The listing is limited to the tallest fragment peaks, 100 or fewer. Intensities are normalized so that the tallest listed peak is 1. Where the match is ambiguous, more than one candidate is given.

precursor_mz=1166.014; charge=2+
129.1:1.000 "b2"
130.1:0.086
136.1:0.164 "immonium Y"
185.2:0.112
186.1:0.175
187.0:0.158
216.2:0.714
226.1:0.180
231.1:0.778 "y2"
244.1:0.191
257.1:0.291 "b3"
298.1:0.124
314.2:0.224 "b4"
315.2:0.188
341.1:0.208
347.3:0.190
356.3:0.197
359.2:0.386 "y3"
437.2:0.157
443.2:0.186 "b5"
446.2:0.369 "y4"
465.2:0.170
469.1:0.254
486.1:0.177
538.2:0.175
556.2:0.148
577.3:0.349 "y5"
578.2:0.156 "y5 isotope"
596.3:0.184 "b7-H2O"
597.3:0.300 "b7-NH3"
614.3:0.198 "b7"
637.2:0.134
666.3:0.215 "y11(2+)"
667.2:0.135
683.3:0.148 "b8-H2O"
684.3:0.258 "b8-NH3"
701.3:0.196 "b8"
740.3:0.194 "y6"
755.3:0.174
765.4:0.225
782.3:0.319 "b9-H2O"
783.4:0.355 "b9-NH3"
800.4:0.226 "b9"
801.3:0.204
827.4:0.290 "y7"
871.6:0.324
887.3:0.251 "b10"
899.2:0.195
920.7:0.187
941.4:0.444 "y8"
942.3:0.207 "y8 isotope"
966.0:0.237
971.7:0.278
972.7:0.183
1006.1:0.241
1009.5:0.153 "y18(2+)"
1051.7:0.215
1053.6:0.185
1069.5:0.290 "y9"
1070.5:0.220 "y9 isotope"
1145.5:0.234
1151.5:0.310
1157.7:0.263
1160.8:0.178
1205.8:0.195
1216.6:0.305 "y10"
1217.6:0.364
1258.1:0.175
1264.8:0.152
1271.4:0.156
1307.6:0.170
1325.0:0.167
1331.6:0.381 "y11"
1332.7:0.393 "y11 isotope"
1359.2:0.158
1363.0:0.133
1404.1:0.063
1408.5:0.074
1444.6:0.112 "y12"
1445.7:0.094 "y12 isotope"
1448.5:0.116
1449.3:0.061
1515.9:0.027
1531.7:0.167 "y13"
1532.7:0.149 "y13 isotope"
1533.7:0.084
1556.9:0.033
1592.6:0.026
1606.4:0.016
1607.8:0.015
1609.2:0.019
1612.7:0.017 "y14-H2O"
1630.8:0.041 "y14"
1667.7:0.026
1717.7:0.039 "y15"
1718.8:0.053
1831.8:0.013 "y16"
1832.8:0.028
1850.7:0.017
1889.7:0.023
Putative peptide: GAQGEGNSVSLDFQNSYMSKPD - 99%
Elemental formula: C97H147N27O38S
Calculated monoisotopic mass: 2330.0121 Da
Share of listed intensity explained: 51%
Bond coverage: 19 of 21
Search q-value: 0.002
Source protein: Tight junction protein 1 (Tjp1, P39447)
Taxon: Mus musculus
Neutral mass: 2330.013 Da
Peptide ends: one end was not made by the enzyme
Stretches of unproven order: G1-A2, P21-D22

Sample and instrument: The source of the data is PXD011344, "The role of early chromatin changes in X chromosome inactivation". This one is from Mus musculus. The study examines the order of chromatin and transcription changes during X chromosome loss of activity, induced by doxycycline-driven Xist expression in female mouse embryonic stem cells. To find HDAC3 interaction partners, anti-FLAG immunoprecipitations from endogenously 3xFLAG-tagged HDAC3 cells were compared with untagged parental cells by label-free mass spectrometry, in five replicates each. Conditions of this sample: strain: TX1072 female embryonic stem cell line or derived clone; material: embryonic stem cell nuclear extract; extract: anti-FLAG immunoprecipitation, on-bead digest. The proteins were cleaved with trypsin. Run on Orbitrap Fusion, fragmented with HCD. MS2 resolution: low (0.5 m/z tolerance).